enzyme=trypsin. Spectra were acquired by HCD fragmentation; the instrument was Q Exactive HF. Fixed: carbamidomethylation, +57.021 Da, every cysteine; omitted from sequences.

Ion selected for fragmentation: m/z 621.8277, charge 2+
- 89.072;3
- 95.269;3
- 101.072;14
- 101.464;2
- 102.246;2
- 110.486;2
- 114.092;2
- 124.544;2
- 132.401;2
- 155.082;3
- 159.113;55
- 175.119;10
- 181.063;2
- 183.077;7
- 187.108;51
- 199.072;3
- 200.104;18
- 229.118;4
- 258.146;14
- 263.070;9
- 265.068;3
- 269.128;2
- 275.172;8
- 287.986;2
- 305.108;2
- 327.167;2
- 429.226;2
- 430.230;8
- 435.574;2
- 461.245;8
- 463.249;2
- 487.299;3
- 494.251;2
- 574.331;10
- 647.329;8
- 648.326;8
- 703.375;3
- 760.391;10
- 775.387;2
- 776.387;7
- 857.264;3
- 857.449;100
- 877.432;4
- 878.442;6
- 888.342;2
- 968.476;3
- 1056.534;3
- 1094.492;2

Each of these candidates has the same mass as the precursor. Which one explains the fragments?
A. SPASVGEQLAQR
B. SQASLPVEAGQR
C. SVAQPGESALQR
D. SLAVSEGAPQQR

Choose C, SVAQPGESALQR. Ion matches (b and y): 2 for A, 1 for B, 9 for C and 1 for D.

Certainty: confident
Assignments: 101.07 (immonium Q); 155.08 (PG internal); 159.11 (a2); 175.12 (y1); 187.11 (b2); 200.10 (AQ internal); 258.15 (b3); 429.23 (y8²⁺); 487.30 (y4); 574.33 (y5); 703.38 (y6); 760.39 (y7); 857.45 (y8); 968.48 (y9-NH3)